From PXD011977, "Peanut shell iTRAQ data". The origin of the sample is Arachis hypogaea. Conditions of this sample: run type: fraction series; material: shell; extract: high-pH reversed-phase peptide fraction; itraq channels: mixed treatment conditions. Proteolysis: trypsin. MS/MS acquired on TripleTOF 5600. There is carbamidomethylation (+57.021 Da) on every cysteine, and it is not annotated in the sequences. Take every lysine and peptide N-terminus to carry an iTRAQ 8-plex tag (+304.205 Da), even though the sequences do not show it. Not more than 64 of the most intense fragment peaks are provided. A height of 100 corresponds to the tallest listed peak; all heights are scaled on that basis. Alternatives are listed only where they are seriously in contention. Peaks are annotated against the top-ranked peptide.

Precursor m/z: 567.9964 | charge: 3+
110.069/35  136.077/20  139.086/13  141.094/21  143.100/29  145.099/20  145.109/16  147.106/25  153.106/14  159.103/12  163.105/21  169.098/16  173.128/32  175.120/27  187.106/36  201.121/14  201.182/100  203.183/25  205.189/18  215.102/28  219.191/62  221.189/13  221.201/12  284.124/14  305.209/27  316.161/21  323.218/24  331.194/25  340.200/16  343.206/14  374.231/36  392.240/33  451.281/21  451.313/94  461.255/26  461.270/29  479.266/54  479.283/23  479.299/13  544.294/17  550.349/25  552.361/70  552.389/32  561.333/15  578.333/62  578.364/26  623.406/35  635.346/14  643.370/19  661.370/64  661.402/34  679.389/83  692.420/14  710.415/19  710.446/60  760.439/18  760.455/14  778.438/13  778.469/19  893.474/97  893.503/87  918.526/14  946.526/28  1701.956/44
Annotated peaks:
451.313: y1
552.361: y2
623.406: y3
710.446: y4
392.240: b1
479.283: b2
578.333: b3
679.389: b4
778.469: b5
893.474: b6
692.420: y4-H2O
461.270: b2-H2O
661.370: b4-H2O
760.455: b5-H2O
451.281: a2
550.349: a3
305.209: cleaved tag
Peptide matches:
1. SSVTVDVSATK - 99%
Modified residues: only the fixed ones; Formula: C59[13C]14H128N18[15N]2O25; Precursor mass error: -5.6 ppm; Bonds covered: 10 of 10; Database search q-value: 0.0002; Observed mass: 1700.967 Da